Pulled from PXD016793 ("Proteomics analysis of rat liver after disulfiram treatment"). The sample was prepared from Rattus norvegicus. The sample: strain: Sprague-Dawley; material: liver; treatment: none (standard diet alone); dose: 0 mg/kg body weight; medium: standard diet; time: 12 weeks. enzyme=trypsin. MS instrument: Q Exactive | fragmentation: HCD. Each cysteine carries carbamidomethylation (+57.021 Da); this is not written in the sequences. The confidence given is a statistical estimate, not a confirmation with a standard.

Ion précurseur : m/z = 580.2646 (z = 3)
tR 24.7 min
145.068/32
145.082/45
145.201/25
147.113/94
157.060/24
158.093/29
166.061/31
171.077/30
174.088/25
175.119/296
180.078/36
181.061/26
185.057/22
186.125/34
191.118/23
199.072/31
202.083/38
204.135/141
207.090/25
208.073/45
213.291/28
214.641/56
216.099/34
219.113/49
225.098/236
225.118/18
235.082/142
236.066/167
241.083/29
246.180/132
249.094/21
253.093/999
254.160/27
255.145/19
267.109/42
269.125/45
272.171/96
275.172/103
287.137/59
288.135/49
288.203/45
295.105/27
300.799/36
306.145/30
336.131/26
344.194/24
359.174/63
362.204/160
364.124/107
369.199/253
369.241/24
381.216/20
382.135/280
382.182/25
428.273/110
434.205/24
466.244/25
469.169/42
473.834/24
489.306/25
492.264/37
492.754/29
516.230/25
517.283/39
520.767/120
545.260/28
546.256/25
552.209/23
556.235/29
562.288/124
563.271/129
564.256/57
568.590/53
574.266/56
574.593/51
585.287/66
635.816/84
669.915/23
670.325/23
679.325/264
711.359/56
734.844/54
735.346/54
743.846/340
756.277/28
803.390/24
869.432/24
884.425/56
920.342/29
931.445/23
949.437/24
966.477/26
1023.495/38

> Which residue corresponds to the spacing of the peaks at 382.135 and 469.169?
A difference of 87.034 is observed; it matches serine (S), residue mass 87.032.

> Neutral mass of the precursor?
The m/z less the proton mass (1.00728), all multiplied by 3, is 1737.772 Da.

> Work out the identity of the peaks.
175.119: y1
272.171: y2
428.273: y3
214.641: y3^2
520.767: y10^2
585.287: y11^2
635.816: y12^2
679.325: y13^2
743.846: y14^2
253.093: b2
382.135: b3
469.169: b4
756.277: b7
158.093: y1-NH3
254.160: y2-H2O
255.145: y2-NH3
711.359: y6-NH3
869.432: y8-NH3
966.477: y9-NH3
1023.495: y10-NH3
670.325: y13-H2O^2
734.844: y14-H2O^2
735.346: y14-NH3^2
235.082: b2-H2O
364.124: b3-H2O
552.209: b5-H2O
225.098: a2
574.266: prec-H2O^3
574.593: prec-NH3^3
216.099: internal GTG
267.109: internal HE
269.125: internal TGQ-H2O
287.137: internal TGQ
556.235: internal PGTGQD

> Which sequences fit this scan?
DHESTEGPGTGQDRPR
Posterior probability: 99%
Next best: none found

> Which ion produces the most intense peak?
The ion b2 accounts for m/z 253.093: the first 2 residues (DH), charge 1+.

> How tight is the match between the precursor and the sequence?
+3.1 ppm, based on a calculated m/z of 580.2628.

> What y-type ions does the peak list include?
y1, y2, y3, y10, y11, y12, y13 and y14.

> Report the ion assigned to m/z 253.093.
Peak at m/z 253.093, assigned b2: the first 2 residues (DH), charge 1+.